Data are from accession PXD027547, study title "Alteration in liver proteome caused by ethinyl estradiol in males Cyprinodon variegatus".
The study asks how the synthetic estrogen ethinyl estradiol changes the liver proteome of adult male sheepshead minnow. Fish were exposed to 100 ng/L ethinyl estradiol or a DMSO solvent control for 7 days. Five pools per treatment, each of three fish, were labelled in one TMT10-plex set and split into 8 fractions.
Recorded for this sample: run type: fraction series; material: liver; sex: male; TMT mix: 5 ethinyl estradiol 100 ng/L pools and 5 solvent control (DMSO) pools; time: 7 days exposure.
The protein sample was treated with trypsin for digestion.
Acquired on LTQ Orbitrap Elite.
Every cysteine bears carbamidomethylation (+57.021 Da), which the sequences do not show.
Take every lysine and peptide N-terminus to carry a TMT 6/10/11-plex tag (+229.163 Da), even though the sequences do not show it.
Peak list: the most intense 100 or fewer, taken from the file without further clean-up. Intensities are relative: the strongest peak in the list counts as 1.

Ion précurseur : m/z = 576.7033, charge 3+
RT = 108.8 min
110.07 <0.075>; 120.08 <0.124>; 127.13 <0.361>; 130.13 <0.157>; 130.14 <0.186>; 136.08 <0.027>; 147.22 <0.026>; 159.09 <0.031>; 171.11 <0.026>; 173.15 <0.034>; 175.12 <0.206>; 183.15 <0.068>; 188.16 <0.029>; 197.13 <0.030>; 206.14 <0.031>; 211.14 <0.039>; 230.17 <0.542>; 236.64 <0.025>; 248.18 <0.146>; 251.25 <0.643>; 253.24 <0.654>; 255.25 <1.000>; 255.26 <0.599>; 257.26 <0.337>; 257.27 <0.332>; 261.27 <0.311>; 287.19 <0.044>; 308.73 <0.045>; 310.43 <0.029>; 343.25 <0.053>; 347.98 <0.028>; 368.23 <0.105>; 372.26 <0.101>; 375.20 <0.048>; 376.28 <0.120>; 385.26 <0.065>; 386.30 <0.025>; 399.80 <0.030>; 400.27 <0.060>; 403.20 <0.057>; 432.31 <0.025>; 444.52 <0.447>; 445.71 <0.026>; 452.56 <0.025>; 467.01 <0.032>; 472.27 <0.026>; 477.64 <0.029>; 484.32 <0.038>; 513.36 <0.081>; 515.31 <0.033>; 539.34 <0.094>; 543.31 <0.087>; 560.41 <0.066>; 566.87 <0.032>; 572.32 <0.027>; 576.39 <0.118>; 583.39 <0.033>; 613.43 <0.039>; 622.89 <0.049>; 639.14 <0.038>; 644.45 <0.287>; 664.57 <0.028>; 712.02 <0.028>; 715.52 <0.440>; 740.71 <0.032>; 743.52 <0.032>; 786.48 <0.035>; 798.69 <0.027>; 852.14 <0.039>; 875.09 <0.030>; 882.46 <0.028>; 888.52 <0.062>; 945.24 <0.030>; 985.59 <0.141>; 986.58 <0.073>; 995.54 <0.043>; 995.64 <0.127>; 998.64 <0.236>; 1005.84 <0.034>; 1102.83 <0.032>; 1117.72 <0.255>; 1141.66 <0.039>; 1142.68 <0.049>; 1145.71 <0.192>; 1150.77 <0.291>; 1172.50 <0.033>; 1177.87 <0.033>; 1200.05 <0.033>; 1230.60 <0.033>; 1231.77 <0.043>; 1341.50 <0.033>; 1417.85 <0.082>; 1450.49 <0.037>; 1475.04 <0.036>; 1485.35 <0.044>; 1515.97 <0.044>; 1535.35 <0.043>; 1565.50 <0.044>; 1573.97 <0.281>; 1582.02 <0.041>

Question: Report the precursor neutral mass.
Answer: The calculation (m/z − 1.00728) × 3 returns 1727.088 Da.

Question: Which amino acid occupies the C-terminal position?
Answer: R = arginine.

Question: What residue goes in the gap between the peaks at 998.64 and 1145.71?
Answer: It works out to 147.07, which fits phenylalanine (F) (residue mass 147.07).

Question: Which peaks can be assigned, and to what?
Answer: y1 +R = 175.12; y3 +PI = 385.26; y4 +V = 484.32; y5 +V = 583.39; y8 +TGF = 888.52; y9 +P = 985.59; y11 +GV = 1141.66; b2 +KG = 644.45; b3 +V = 743.52; b3²⁺ = 372.26; b6 +PTG = 998.64; b7 +F = 1145.71; b8²⁺ +V = 622.89; y3-NH3 = 368.23; a3 = 715.52; a7 = 1117.72; imm F = 120.08; whole tag = 230.17; tag reporter = 127.13; tag reporter = 130.13; tag reporter = 130.14; y11 iso1 = 1142.68

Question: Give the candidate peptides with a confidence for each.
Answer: KGVPTGFVVPIR
How sure: near certain, 99%

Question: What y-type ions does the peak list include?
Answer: y1, y3, y4, y5, y8, y9 and y11.

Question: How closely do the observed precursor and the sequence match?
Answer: Theory gives m/z 576.7027; the error is then +1.0 ppm.